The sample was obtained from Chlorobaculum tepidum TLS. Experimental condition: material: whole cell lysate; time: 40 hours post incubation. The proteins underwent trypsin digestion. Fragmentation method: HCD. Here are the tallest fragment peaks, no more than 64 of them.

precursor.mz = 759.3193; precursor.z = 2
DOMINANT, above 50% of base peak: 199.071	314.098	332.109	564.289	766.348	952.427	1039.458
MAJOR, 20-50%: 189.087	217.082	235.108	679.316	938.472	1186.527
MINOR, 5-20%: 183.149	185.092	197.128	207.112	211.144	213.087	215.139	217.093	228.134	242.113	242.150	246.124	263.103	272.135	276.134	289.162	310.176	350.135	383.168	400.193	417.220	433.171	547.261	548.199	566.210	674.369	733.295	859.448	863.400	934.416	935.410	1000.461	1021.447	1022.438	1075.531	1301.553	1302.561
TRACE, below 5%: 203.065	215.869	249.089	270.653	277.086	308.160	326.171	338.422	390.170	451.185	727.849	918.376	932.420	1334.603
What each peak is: 289.162 y(2) +NR, 417.220 y(3) +Q, 564.289 y(4) +F, 679.316 y(5) +D, 766.348 y(6) +S, 952.427 y(7) +W, 1039.458 y(8) +S, 1186.527 y(9) +F, 1301.553 y(10) +D, 217.082 b(2) +DT, 332.109 b(3) +D, 566.210 b(5) +FS, 272.135 y(2)-NH3, 400.193 y(3)-NH3, 547.261 y(4)-NH3, 934.416 y(7)-H2O, 1021.447 y(8)-H2O, 1022.438 y(8)-NH3, 199.071 b(2)-H2O, 314.098 b(3)-H2O, 548.199 b(5)-H2O, 189.087 a(2), 203.065 internal SD, 207.112 internal FS-CO, 235.108 internal FS, 263.103 internal DF, 276.134 internal FQ, 350.135 internal DFS, 451.185 internal TDFS, 1302.561 y(10) M+1
Top candidate: DTDFSWSDFQNR, probability 99%
PTMs: none; Calculated monoisotopic mass: 1516.6219 Da; Precursor error: +1.4 ppm; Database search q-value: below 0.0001; Source protein: Methionine--tRNA ligase (metG, P59077); Location: 381-392; Neutral mass: 1516.624 Da; Residues whose order the peaks leave open: D1-T2, N11-R12